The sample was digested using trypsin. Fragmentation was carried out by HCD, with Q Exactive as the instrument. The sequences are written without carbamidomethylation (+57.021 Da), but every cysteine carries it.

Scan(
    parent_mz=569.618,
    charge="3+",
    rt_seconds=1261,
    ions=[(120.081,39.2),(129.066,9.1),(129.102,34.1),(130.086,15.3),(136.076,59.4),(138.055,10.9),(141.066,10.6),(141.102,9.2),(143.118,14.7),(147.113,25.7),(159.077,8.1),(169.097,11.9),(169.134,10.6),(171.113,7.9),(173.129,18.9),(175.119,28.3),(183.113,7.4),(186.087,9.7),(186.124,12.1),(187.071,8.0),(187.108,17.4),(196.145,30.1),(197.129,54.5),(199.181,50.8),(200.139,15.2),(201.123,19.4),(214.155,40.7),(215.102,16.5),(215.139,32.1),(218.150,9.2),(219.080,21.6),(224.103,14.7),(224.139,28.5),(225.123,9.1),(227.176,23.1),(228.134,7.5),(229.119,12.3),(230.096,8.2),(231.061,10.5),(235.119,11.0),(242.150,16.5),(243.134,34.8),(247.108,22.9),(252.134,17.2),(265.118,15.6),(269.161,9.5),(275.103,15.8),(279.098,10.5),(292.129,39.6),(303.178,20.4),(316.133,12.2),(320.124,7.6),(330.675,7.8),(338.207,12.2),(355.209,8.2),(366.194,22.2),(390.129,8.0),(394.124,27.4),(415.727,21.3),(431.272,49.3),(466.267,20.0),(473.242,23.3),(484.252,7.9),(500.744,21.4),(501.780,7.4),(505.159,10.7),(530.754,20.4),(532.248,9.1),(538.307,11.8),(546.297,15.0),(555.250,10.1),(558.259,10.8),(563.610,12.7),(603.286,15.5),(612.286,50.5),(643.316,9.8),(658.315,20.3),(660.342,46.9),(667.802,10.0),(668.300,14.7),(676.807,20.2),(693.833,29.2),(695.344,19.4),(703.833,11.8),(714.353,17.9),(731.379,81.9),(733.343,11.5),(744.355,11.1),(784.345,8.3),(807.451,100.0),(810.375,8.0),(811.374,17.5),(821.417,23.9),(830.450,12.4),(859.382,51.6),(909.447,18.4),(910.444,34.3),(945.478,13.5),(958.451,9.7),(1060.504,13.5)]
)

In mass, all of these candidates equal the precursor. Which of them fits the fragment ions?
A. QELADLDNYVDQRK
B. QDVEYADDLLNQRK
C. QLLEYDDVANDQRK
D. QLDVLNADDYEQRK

Candidate C. Tally of matched b and y ions: 3 for A, 2 for B, 17 for C and 4 for D.

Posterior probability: 0.99
Peak identities:
731.38 → y6
136.08 → imm(Y)
859.38 → b7-H2O
612.29 → y10²⁺
431.27 → y3
660.34 → y5
214.16 → a2
129.10 → y1-H2O
224.14 → b2-H2O
394.12 → internal YDD
147.11 → y1
473.24 → y8²⁺
366.19 → y6²⁺
415.73 → y7²⁺
530.75 → y9²⁺
676.81 → y11²⁺
466.27 → b4-H2O
714.35 → y6-NH3
242.15 → b2
603.29 → y10-H2O²⁺
130.09 → y1-NH3
546.30 → y4
668.30 → y11-NH3²⁺
1060.50 → y9
945.48 → y8
563.61 → prec-H2O³⁺
830.45 → y7
338.21 → b3-NH3
733.34 → y12²⁺
744.36 → b6-H2O
667.80 → y11-H2O²⁺
643.32 → y5-NH3
958.45 → b8-H2O
225.12 → b2-NH3
330.68 → y5²⁺